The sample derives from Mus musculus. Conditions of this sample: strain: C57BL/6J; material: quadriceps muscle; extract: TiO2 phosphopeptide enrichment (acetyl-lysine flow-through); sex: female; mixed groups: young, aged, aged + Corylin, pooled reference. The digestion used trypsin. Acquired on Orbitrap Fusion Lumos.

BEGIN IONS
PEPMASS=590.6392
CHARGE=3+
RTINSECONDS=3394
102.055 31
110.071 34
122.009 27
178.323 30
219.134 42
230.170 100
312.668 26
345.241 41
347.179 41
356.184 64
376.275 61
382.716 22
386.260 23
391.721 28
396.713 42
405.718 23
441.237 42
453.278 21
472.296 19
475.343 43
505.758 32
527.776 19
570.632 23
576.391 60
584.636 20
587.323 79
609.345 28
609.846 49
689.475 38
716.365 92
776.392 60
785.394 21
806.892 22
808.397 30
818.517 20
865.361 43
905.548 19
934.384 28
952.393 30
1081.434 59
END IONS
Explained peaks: 230.170 = tag ion | 716.365 = b4 | 587.323 = b3 | 376.275 = y1 | 576.391 = y2 | 1081.434 = b7 | 865.361 = b5 | 345.241 = y3++ | 689.475 = y3 | 102.055 = immonium E | 952.393 = b6 | 934.384 = b6-H2O | 453.278 = y5++ | 818.517 = y4 | 584.636 = prec-H2O+++ | 472.296 = b2 | 905.548 = y5 | 527.776 = y6++
Possible identities: {"(tmt)-LEDEC(mmts)SELK(lac)K(tmt)": 0.75}
Neutral mass: 1768.896 Da